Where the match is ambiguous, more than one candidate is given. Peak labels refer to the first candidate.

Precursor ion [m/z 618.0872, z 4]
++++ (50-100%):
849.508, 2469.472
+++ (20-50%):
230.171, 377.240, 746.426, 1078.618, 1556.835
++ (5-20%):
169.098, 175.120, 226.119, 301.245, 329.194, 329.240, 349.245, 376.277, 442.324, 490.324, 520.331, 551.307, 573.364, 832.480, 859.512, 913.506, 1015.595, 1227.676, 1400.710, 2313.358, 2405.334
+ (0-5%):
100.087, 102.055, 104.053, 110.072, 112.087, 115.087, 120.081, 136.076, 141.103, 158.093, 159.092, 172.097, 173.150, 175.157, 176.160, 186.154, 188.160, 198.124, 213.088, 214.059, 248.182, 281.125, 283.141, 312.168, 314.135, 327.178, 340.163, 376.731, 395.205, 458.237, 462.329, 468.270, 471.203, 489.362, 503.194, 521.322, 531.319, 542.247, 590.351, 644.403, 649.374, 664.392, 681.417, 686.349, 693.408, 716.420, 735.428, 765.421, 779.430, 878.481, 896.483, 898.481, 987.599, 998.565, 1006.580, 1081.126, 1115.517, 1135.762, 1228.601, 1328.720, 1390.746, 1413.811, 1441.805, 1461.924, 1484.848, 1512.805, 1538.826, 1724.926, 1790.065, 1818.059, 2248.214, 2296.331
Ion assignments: immonium M = 104.053; immonium R-NH3 = 112.087; y1-NH3+ = 158.093; y1+ = 175.120; intact tag = 230.171; a1+ = 301.245; y3-NH3+ = 312.168; int(PDT) = 314.135; y3+ = 329.194; b1+ = 329.240; b2+ = 442.324; y4-NH3+ = 468.270; int(PDTLD) = 542.247; b3+ = 573.364; b4+ = 644.403; y6-CH4SO+ = 681.417; y8-CH4SO+ = 849.508; y8-NH3+ = 896.483; y8+ = 913.506; a7+ = 987.599; b7-NH3+ = 998.565; b7+ = 1015.595; b9+ = 1227.676; b10+ = 1328.720; y13-CH4SO+ = 1390.746; a11+ = 1413.811; b11+ = 1441.805; b12-H2O+ = 1538.826; b12+ = 1556.835; b14+ = 1724.926
Leading candidate: [+229.1629]-VLMATNRPDTLDPALM[+15.9949]RPGR
Probability correct: 99%
Not ruled out: none close
Modified residues: a TMT 6/10/11-plex tag on the N-terminus and oxidation on M16; Formula: C102[13C]4H182N31[15N]O31S2; Calculated monoisotopic mass: 2468.3195 Da; Precursor error: +0.1 ppm; Share of listed intensity explained: 43%; Bonds covered: 12 of 19; Protein: 26S proteasome regulatory subunit 7 (PSMC2, P35998); Neutral mass: 2468.320 Da

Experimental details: In terms of species, the sample is from Homo sapiens. Sample conditions: strain: iPSC line with NKX2-1 GFP and SFTPC tdTomato reporters; material: iPSC-derived alveolar epithelial type 2 cells; genotype: doxycycline-inducible KRAS G12D in AAVS1; extract: whole proteome; tmt mix: doxycycline vs vehicle. Protease used: trypsin. The data come from Q Exactive HF-X. Fragment peaks have been charge-reduced to 1+ wherever their charge could be determined.